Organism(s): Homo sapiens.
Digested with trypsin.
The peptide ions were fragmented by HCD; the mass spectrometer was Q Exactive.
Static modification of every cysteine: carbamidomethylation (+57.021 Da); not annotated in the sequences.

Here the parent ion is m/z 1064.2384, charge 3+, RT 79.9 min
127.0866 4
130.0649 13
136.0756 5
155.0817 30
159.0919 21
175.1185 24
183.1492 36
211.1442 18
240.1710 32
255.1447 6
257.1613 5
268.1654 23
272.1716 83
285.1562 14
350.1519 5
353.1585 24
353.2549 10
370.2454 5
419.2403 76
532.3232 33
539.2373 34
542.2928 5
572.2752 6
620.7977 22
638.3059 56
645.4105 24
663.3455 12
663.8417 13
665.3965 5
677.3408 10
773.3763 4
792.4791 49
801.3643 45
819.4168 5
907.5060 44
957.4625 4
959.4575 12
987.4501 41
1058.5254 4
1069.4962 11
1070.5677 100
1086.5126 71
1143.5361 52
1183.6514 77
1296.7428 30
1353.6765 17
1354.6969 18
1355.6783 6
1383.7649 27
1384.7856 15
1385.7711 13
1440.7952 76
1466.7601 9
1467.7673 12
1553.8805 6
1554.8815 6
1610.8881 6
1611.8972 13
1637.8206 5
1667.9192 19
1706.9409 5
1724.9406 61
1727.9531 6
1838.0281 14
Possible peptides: {"TNHWVYWVGPIIGGGLGSLLYDFLLFPR": "secure"}
PTMs: none; Precursor mass error: +4.1 ppm; Explained intensity: 89%; Cleavages seen: 25 of 27; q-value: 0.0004; Source protein: Lens fiber major intrinsic protein (MIP, P30301); Protein's organism: Homo sapiens; Termini: one end was not made by the enzyme; Order not fixed by the main ion series: T1-H3
Fragment annotation: {"int GP-CO": 127.0866, "Imm-Y": 136.0756, "int GP": 155.0817, "Imm-W": 159.0919, "y1+": 175.1185, "int PI-CO": 183.1492, "int PI": 211.1442, "y2-NH3+": 255.1447, "int GPI": 268.1654, "y2+": 272.1716, "int IGGG": 285.1562, "int YW": 350.1519, "b3+": 353.1585, "y3+": 419.2403, "y4+": 532.3232, "b4+": 539.2373, "b9++": 572.2752, "b10++": 620.7977, "b5+": 638.3059, "y5+": 645.4105, "b11++": 677.3408, "a6+": 773.3763, "y6+": 792.4791, "b6+": 801.3643, "b15++": 819.4168, "y7+": 907.5060, "a7+": 959.4575, "b7+": 987.4501, "a8+": 1058.5254, "b8-NH3+": 1069.4962, "y8+": 1070.5677, "b8+": 1086.5126, "b9+": 1143.5361, "y9+": 1183.6514, "y10+": 1296.7428, "b11+": 1353.6765, "y11+": 1383.7649, "y12+": 1440.7952, "b12+": 1466.7601, "b12+ iso1": 1467.7673, "y13+": 1553.8805, "y13+ iso1": 1554.8815, "y14+": 1610.8881, "b15+": 1637.8206, "y15+": 1667.9192, "y16-H2O+": 1706.9409, "y16+": 1724.9406, "y17+": 1838.0281}